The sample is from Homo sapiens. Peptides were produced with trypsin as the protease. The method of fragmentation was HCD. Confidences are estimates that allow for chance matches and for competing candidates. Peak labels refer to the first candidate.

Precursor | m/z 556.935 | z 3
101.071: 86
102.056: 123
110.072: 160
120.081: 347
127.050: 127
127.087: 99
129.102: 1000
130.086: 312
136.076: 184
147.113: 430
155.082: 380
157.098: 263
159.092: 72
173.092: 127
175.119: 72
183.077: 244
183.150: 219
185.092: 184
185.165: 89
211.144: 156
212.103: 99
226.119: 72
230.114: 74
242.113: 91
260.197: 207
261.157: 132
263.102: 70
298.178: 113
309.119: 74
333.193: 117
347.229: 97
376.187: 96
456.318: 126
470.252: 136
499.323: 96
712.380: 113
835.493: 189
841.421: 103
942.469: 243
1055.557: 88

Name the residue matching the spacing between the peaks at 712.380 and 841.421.
The peaks are 129.041 apart, matching glutamate (E) with residue mass 129.043.

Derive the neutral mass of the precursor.
Multiplying (m/z − 1.00728) by 3 gives a neutral mass of 1667.783 Da.

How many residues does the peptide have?
Residues: 15.

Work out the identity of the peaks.
147.113: y(1) +K
333.193: y(2) +W
470.252: y(3) +H
712.380: y(5) +LE
841.421: y(6) +E
942.469: y(7) +T
1055.557: y(8) +L
129.102: y(1)-H2O
130.086: y(1)-NH3
183.077: b(2)-H2O
102.056: a(1)
173.092: a(2)
230.114: a(3)
242.113: internal SGP
110.072: imm. H
159.092: imm. W

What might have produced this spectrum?
EAGDSGPLTELEHWK [99%]

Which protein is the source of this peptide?
Dynein axonemal heavy chain 8 (DNAH8, Q96JB1), residues 166 to 180.

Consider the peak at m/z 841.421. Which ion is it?
m/z 841.421 corresponds to y(6), i.e. the last 6 residues (ELEHWK), charge 1+.

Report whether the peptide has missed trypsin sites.
Zero.

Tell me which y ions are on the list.
y1, y2, y3, y5, y6, y7 and y8.